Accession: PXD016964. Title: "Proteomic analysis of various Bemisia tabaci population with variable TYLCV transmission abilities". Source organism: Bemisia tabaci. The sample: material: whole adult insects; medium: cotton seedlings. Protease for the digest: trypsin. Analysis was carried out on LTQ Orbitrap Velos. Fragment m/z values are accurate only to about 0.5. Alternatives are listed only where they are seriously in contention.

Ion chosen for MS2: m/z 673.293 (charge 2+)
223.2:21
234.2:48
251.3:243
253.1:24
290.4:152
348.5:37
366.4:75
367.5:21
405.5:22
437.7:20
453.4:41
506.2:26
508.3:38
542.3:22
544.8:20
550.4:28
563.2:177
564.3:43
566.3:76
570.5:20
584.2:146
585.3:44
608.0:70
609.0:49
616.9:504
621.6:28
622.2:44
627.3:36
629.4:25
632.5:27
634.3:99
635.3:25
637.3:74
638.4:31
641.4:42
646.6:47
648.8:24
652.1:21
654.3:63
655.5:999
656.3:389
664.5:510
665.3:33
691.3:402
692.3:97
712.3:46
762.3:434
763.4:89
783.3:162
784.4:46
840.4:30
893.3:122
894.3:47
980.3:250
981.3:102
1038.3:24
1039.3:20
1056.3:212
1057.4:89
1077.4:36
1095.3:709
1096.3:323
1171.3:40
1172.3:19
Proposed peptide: LHDSMAGAGTDDR (0.99)
Elemental formula: C52H84N18O22S | Matched intensity: 83% | Bond coverage: 10 of 12 | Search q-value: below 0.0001 | From protein: Annexin (BEMITA_LOCUS1139, A0A9P0FZL3) | Residues: 267-279 | Residues whose order the peaks leave open: T10-D11, D12-R13
Peak assignments:
- a2+, 223.2
- b2+, 251.3
- y2+, 290.4
- y4+, 506.2
- y5+, 563.2
- y5+ M+1, 564.3
- b5-H2O+, 566.3
- b5+, 584.2
- b5+ M+1, 585.3
- y12++, 616.9
- a6+, 627.3
- y6+, 634.3
- y6+ M+1, 635.3
- b6-H2O+, 637.3
- b6-H2O+ M+1, 638.4
- b6+, 655.5
- p-H2O++, 664.5
- y7+, 691.3
- y7+ M+1, 692.3
- b7+, 712.3
- y8+, 762.3
- y8+ M+1, 763.4
- b8+, 783.3
- b8+ M+1, 784.4
- b9+, 840.4
- y9+, 893.3
- y9+ M+1, 894.3
- y10+, 980.3
- y10+ M+1, 981.3
- b11-H2O+, 1038.3
- b11-H2O+ M+1, 1039.3
- b11+, 1056.3
- b11+ M+1, 1057.4
- y11-H2O+, 1077.4
- y11+, 1095.3
- y11+ M+1, 1096.3